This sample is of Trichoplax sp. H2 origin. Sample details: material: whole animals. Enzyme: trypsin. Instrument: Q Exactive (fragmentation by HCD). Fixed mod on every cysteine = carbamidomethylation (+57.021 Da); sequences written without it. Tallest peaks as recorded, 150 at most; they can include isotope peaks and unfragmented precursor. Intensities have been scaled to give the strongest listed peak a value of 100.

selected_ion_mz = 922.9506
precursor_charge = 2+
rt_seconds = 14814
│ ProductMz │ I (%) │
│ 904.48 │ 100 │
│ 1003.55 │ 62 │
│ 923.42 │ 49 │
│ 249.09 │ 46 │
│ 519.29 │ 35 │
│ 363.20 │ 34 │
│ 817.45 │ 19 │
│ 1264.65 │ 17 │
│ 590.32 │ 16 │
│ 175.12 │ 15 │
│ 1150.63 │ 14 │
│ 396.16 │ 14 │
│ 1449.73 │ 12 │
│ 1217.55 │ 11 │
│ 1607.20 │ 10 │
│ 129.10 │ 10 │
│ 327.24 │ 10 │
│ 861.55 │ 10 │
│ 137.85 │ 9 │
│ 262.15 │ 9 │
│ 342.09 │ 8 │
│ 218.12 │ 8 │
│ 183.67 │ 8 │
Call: M(ox)TFGQNFVSGGLAGVTSR (confidence 0.99)
Chemical formula: C79H125N23O26S | Calculated monoisotopic mass: 1843.8887 Da | Share of listed intensity explained: 75% | Order not fixed by the main ion series: M1-T2, G4-Q5, G10-L12, G14-V15
What each peak is: 175.12 y1 | 249.09 b2 | 262.15 y2 | 363.20 y3 | 396.16 b3 | 519.29 y5 | 590.32 y6 | 817.45 y9 | 904.48 y10 | 1003.55 y11 | 1150.63 y12 | 1264.65 y13 | 1449.73 y15